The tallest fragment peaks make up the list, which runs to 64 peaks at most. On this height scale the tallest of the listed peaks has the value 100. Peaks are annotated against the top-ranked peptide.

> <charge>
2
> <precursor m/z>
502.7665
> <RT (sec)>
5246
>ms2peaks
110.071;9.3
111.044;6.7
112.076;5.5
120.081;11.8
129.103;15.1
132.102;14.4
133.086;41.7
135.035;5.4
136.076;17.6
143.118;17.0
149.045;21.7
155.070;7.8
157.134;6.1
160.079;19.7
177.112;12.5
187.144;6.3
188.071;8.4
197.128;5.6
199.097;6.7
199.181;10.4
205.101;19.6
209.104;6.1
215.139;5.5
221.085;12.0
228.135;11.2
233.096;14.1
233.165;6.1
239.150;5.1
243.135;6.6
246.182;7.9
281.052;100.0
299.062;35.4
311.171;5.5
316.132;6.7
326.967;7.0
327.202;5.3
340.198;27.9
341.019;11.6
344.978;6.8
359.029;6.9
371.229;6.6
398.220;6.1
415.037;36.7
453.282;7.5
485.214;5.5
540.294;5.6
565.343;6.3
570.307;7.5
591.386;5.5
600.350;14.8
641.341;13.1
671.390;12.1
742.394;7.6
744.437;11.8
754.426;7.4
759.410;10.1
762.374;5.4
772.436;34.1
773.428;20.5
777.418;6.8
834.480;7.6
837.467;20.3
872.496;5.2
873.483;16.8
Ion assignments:
- y1 +L, 132.102
- y3 +HA, 340.198
- y4 +I, 453.282
- y5 +F, 600.350
- y6 +A, 671.390
- y7 +T, 772.436
- y8 +T, 873.483
- b2 +MT, 233.096
- y7-H2O, 754.426
- b3-H2O, 316.132
- a2, 205.101
- internal FIH, 398.220
- immonium H, 110.071
- immonium F, 120.081
Candidate sequences: {"MTTAFIHAL": "almost certain, 99%"}
Modifications: none
Elemental formula: C46H73N11O12S
Precursor error: +2.3 ppm
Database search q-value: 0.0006
Precursor neutral mass: 1003.518 Da

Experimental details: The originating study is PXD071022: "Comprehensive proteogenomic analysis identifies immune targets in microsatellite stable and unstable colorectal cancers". The specimen is from Homo sapiens. Experimental condition: material: primary tumor tissue (colon); clinical group: colorectal signet ring cell carcinoma; extract: HLA class I peptides (W6/32 immunoprecipitation). These peptides were analyzed without prior protease digestion. Source instrument: Orbitrap Ascend.